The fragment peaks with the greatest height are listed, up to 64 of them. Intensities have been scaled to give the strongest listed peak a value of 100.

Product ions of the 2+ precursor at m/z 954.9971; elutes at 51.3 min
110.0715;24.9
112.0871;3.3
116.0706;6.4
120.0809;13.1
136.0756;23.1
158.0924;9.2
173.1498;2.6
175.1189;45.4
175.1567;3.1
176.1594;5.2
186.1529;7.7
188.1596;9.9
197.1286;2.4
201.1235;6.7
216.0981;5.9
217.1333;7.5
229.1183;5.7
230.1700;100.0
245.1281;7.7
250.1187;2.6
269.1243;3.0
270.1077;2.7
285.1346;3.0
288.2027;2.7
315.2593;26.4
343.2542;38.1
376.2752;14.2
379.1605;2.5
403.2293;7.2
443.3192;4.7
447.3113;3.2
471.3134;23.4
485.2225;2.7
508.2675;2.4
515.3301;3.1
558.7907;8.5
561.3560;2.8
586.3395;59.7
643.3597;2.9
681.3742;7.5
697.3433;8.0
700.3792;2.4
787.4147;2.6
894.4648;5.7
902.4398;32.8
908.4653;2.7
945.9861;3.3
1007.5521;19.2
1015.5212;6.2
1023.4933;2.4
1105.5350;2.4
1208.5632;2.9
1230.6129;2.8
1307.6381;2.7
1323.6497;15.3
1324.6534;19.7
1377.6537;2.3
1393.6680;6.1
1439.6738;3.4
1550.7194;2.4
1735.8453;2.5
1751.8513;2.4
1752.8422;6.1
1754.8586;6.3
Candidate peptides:
  [TMT6plex]-LQDGGSDITNYIVER	near certain, 99%
Mods: a TMT 6/10/11-plex tag on the N-terminus
Chemical formula: C79[13C]4H134N21[15N]O29
Precursor mass error: +0.3 ppm
Matched intensity: 71%
Backbone bonds with an ion: 12 of 14
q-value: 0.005
From protein: Titin (Ttn, A2ASS6)
Position in protein: 24451-24465
Specificity: one end was not made by the enzyme
Order not fixed by the main ion series: T9-N10, V13-E14
Peak assignments: 112.0871: imm. R-NH3; 136.0756: imm. Y; 158.0924: y1-NH3; 175.1189: y1; 201.1235: DI-CO internal; 216.0981: TN internal; 229.1183: DI internal; 230.1700: tag ion; 315.2593: a1; 343.2542: b1; 379.1605: TNY internal; 403.2293: y3; 443.3192: a2; 471.3134: b2; 586.3395: b3; 643.3597: b4; 700.3792: b5; 787.4147: b6; 894.4648: y7; 902.4398: b7; 945.9861: p-H2O 2+; 1007.5521: y8; 1015.5212: b8; 1230.6129: b10; 1323.6497: y12; 1324.6534: y12 M+1; 1393.6680: b11

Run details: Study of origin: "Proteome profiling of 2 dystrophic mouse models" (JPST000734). organism=Mus musculus. Protein cleavage by trypsin. Setup: Q Exactive, HCD.